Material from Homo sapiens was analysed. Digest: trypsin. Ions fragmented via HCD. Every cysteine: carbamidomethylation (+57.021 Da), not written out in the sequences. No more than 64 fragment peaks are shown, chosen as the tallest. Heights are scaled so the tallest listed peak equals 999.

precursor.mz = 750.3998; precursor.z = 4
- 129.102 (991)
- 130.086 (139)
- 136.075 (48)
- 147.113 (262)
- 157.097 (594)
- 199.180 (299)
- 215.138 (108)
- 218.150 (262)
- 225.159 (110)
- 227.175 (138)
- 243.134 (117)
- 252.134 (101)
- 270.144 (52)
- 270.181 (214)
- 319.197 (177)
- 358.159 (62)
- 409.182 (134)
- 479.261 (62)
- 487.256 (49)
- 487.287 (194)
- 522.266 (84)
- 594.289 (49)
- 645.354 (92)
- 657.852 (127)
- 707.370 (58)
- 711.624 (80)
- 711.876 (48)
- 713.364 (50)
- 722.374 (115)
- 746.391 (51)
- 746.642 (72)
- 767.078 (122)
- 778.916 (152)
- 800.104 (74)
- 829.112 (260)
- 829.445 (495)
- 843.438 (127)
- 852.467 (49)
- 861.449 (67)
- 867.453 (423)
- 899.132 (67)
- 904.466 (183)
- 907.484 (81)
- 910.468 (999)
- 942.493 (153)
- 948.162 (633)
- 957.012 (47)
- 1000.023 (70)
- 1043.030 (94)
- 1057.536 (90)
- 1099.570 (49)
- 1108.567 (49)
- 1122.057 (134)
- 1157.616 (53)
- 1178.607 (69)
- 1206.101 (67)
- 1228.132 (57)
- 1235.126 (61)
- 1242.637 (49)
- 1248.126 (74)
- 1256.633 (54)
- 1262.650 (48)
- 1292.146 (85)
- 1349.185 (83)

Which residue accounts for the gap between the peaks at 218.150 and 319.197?
A residue mass of 101.048, that of threonine (T), matches the observed gap of 101.047.

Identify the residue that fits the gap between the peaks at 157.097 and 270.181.
The step is 113.084; leucine or isoleucine (L/I) has residue mass 113.084 and matches it.

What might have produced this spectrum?
[Carbamyl]-LLEDSVSRLEKEIEVLERGDSAPATAK (prob. 0.99)

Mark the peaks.
a(1) = 129.102, y(1)-NH3 = 130.086, y(1) = 147.113, b(1) = 157.097, int. LE-CO = 215.138, y(2) = 218.150, int. LE = 243.134, int. PAT-H2O = 252.134, int. PAT = 270.144, b(2) = 270.181, y(3) = 319.197, int. LED = 358.159, y(10)++ = 487.256, y(5) = 487.287, y(7) = 645.354, y(13)++ = 657.852, b(12)-NH3++ = 713.364, y(14)++ = 722.374, y(21)+++ = 767.078, y(15)++ = 778.916, y(22)+++ = 800.104, y(23)+++ = 829.112, y(23)+++ iso1 = 829.445, y(16)++ = 843.438, y(24)+++ = 867.453, y(17)++ = 907.484, y(25)+++ = 910.468, y(26)+++ = 948.162, b(22)-NH3++ = 1248.126